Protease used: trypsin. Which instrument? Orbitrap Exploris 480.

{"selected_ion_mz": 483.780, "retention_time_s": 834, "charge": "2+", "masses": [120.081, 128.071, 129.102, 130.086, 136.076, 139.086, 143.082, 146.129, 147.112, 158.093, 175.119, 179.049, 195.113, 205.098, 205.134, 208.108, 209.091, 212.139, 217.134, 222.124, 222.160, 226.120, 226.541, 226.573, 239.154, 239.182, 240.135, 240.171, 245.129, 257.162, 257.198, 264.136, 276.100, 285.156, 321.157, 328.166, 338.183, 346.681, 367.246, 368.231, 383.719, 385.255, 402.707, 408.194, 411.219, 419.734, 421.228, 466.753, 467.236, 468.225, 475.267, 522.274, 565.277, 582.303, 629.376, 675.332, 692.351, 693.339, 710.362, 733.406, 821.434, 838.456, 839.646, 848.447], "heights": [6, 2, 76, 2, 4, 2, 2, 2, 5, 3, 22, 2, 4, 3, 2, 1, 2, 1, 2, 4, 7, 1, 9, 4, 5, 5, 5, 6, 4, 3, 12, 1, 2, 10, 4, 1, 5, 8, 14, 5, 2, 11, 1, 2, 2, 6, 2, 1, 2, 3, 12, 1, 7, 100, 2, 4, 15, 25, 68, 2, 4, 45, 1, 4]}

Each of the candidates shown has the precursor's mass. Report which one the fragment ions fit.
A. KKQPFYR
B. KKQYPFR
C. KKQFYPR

The answer is A, KKQPFYR.

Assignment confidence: very high
Fragment matches:
* 582.303 = y4
* 710.362 = y5
* 838.456 = y6
* 693.339 = y5-NH3
* 175.119 = y1
* 367.246 = b3-H2O
* 475.267 = prec-NH3++
* 257.198 = b2
* 385.255 = b3
* 565.277 = y4-NH3
* 240.171 = b2-NH3
* 419.734 = y6++
* 120.081 = F immonium
* 338.183 = y2
* 368.231 = b3-NH3
* 321.157 = y2-NH3
* 136.076 = Y immonium
* 821.434 = y6-NH3
* 245.129 = int(PF)
* 257.162 = int(KQ)
* 468.225 = y3-NH3
* 158.093 = y1-NH3
* 411.219 = y6-NH3++
* 217.134 = int(PF-CO)
* 629.376 = b5
* 408.194 = int(PFY)
* 226.120 = int(QP)